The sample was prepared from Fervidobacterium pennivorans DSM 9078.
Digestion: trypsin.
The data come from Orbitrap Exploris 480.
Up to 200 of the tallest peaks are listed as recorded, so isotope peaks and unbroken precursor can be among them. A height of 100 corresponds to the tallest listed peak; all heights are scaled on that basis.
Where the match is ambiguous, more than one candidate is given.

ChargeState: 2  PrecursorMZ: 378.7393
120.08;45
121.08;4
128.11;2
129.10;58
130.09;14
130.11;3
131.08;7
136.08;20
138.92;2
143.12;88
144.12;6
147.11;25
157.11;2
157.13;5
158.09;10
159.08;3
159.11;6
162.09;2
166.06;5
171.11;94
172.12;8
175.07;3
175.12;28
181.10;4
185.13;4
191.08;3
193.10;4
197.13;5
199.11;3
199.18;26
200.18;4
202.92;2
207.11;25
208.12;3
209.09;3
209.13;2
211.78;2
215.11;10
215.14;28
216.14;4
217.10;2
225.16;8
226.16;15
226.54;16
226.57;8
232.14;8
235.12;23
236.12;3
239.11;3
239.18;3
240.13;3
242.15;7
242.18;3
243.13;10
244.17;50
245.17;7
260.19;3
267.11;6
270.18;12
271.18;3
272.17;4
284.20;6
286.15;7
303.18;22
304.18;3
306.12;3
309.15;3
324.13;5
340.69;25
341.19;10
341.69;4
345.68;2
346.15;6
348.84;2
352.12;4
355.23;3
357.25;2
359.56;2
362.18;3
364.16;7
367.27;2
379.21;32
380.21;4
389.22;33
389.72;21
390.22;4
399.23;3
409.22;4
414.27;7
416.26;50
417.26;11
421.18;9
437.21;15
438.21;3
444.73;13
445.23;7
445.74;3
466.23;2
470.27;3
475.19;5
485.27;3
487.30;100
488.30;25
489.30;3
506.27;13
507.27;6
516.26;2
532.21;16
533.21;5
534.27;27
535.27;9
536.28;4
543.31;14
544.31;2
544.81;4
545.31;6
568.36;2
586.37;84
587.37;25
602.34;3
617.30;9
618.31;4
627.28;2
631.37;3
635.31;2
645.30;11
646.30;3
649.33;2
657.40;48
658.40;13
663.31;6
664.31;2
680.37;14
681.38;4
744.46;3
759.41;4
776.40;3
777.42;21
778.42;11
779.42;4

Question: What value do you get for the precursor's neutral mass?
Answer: 755.464 Da, which is the difference m/z − 1.00728 multiplied by 2.

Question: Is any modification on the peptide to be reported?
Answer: No reportable modification.

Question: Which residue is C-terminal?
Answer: Arginine (R)

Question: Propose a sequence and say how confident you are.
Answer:
1. VAVALAGR: 0.99

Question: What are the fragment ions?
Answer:
ion	m/z
a2	143.12
a2 isotope	144.12
y1-H2O	157.11
AL-CO internal	157.13
y1-NH3	158.09
b2	171.11
b2 isotope	172.12
y1	175.12
AL internal	185.13
y2-NH3	215.11
y2	232.14
AVA internal	242.15
b3	270.18
b3 isotope	271.18
VAL internal	284.20
y3-NH3	286.15
y3	303.18
y3 isotope	304.18
y4-NH3	399.23
y4	416.26
y4 isotope	417.26
y5-NH3	470.27
y5	487.30
y5 isotope	488.30
y6	586.37
y6 isotope	587.37
y7	657.40
y7 isotope	658.40

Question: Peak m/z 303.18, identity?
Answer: The peak at m/z 303.18 is assigned to y3, which represents the last 3 residues (AGR), charge 1+.

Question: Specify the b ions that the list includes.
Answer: b2 and b3.

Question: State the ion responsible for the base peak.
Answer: m/z 487.30 is due to y5, that is, the last 5 residues (ALAGR), charge 1+.

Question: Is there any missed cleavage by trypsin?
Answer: Count: 0.